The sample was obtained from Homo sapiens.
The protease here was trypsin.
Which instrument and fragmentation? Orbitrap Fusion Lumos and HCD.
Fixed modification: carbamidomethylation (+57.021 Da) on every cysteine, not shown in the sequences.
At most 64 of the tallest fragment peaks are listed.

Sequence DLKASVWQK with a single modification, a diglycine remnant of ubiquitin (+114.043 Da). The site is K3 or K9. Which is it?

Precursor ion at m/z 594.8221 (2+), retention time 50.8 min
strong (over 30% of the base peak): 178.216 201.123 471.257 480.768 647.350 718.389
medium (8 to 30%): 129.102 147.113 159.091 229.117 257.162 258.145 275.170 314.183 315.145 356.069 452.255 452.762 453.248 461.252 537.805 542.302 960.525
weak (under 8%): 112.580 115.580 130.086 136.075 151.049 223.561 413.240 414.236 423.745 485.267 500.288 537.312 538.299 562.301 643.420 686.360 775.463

K3, not K9, is consistent with b3 at 471.257, y5 at 647.350 and y6 at 718.389. Localized to K3: DLK[GG]ASVWQK.

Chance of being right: 99%
What each peak is:
129.102 → y1-H2O
130.086 → y1-NH3
147.113 → y1
159.091 → immonium W
201.123 → a2
229.117 → b2
257.162 → y2-H2O
258.145 → y2-NH3
275.170 → y2
314.183 → internal K[GG]A
315.145 → internal WQ
453.248 → b3-H2O
461.252 → y3
471.257 → b3
480.768 → y7^2
537.312 → y8^2
542.302 → b4
647.350 → y5
718.389 → y6
960.525 → y7